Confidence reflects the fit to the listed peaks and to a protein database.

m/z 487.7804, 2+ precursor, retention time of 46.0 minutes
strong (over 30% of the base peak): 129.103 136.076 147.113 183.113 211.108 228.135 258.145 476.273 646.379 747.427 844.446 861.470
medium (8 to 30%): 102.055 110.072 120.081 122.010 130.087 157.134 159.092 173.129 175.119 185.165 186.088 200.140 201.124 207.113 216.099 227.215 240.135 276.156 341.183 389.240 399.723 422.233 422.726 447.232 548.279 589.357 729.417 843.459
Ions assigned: y7 747.427; y4 476.273; y6 646.379; y1-H2O 129.103; y8 861.470; b2 228.135; IS-H2O internal 183.113; y8-NH3 844.446; y1 147.113; b2-NH3 211.108; y2-H2O 258.145; y2 276.156; y5 589.357; y1-NH3 130.087; y8-H2O 843.459; y8-H2O^2+ 422.233; a2 200.140; y3 389.240; IS internal 201.124; NT internal 216.099; y8-NH3^2+ 422.726; imm E 102.055; y7-H2O 729.417; IS-CO internal 173.129
Assignment: LNTGISLEK
Estimated probability: 99%
Other candidates: none close
PTMs: none
Molecular formula: C42H75N11O15
Monoisotopic mass: 973.5444 Da
Share of listed intensity explained: 75%
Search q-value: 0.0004
Order taken from the database: none

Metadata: The sample is from Danio rerio. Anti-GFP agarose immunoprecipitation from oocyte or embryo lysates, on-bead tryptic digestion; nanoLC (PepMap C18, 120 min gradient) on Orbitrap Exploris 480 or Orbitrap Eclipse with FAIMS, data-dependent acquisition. Digested with trypsin. Ions fragmented via HCD.